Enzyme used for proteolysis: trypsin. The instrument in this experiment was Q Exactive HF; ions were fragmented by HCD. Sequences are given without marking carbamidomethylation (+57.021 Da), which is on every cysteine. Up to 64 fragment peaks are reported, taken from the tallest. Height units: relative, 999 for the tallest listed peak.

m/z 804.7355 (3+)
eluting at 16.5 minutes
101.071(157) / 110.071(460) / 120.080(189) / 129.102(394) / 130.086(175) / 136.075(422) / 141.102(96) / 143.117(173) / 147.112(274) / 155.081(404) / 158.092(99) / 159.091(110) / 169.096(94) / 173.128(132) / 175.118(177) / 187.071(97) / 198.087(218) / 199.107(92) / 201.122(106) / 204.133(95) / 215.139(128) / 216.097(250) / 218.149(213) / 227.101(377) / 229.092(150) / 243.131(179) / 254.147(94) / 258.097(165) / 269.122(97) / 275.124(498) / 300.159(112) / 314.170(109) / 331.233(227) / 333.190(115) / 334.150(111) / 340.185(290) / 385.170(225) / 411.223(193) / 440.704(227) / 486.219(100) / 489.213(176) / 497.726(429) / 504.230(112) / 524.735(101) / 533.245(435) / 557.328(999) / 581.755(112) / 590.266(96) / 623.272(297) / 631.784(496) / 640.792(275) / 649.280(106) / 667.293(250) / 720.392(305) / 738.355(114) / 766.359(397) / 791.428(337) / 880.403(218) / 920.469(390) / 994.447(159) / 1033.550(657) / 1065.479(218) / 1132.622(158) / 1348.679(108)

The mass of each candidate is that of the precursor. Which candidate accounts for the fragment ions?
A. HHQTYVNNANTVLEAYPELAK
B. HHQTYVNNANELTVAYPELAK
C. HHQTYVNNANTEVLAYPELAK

Choose A, HHQTYVNNANTVLEAYPELAK.

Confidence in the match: near certain, 99%
Fragment matches:
- Q immonium, 101.071
- H immonium, 110.071
- y1-H2O, 129.102
- y1-NH3, 130.086
- Y immonium, 136.075
- y1, 147.112
- int NT-H2O, 198.087
- int PE-CO, 199.107
- y2-NH3, 201.122
- int LE-CO, 215.139
- int NT, 216.097
- y2, 218.149
- int PE, 227.101
- int NN, 229.092
- int LE, 243.131
- b2, 275.124
- int LEA, 314.170
- y3, 331.233
- b5²⁺, 334.150
- int PEL, 340.185
- b3-H2O, 385.170
- int PELA, 411.223
- b7²⁺, 440.704
- b4-H2O, 486.219
- b8-NH3²⁺, 489.213
- b8²⁺, 497.726
- b4, 504.230
- b9-NH3²⁺, 524.735
- b9²⁺, 533.245
- y5, 557.328
- b10-NH3²⁺, 581.755
- b10²⁺, 590.266
- b11-H2O²⁺, 631.784
- b11²⁺, 640.792
- b5-H2O, 649.280
- b5, 667.293
- y6, 720.392
- b13-NH3²⁺, 738.355
- b6, 766.359
- y7, 791.428
- b7, 880.403
- y8, 920.469
- b8, 994.447
- y9, 1033.550
- b9, 1065.479
- y10, 1132.622